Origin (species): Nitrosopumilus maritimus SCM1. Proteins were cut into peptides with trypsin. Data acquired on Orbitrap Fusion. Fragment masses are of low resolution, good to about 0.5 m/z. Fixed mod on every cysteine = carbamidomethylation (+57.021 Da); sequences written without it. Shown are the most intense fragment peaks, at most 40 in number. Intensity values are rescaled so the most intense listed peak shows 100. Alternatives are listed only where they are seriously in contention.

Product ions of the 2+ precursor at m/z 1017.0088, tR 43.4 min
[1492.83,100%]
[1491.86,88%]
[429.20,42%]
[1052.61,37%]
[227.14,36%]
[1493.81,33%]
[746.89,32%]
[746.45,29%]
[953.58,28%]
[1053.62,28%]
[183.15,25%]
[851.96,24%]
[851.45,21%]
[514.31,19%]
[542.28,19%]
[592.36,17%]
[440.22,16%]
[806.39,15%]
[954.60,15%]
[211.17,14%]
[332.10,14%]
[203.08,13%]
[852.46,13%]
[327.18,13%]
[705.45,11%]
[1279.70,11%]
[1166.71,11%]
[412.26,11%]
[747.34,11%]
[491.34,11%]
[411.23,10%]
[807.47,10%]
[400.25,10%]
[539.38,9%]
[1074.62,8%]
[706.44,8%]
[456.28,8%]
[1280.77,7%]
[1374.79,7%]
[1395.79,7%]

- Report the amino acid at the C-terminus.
  That is lysine (K).

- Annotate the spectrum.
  [(203.08, "b(2)"), (332.10, "b(3)"), (411.23, "b(4)-H2O"), (429.20, "b(4)"), (491.34, "y(4)"), (514.31, "a(5)"), (542.28, "b(5)"), (592.36, "y(5)"), (705.45, "y(6)"), (746.45, "y(13)²⁺"), (806.39, "y(7)"), (807.47, "y(7) 13C"), (851.45, "b(8)-NH3 or y(15)²⁺"), (953.58, "y(8)"), (954.60, "y(8) 13C"), (1052.61, "y(9)"), (1053.62, "y(9) 13C"), (1279.70, "y(11)"), (1280.77, "y(11) 13C"), (1491.86, "y(13)"), (1492.83, "y(13) 13C")]

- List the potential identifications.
  SDEPLPDNIVFTLTTNEK
Reliability: confident
Alternatives: none found